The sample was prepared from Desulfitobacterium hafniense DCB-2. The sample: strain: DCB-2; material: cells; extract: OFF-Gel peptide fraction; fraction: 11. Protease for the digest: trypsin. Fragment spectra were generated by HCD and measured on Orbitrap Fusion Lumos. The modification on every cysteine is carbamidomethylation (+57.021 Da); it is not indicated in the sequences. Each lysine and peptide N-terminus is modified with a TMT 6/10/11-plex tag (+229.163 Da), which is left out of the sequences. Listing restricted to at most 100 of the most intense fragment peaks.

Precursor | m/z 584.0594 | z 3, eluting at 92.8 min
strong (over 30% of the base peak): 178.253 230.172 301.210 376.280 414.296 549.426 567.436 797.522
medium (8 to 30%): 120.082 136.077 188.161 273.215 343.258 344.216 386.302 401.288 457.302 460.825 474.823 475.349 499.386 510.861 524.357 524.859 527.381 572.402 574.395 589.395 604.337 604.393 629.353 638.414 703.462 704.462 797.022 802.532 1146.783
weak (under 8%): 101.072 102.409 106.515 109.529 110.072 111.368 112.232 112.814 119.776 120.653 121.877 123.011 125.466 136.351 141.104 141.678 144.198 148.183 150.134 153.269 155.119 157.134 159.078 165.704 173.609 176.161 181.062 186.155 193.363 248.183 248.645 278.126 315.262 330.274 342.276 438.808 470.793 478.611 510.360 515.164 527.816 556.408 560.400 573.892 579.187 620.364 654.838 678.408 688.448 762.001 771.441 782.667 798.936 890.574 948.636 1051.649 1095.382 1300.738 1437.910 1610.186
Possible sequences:
  IKTFVVEVK (confidence 99%)
Molecular formula: C75[13C]12H147N14[15N]3O19
Calculated monoisotopic mass: 1749.1373 Da
Precursor error: +10.9 ppm
Bond coverage: 7 of 8
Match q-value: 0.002
Protein match: Transcription termination/antitermination protein NusA (nusA, B8FR09)
Precursor neutral mass: 1749.156 Da
Peak identities: 230.17 intact tag; 376.28 y1+; 475.35 y2+; 474.82 b4++; 704.46 y8++; 604.39 y3+; 703.46 y4+; 524.86 b5++ iso1; 524.36 b5++; 120.08 imm F; 638.41 b7++; 401.29 b3++; 1146.78 b6+; 574.40 b6++ iso1; 343.26 b1+; 802.53 y5+; 948.64 b4+; 315.26 a1+; 573.89 b6++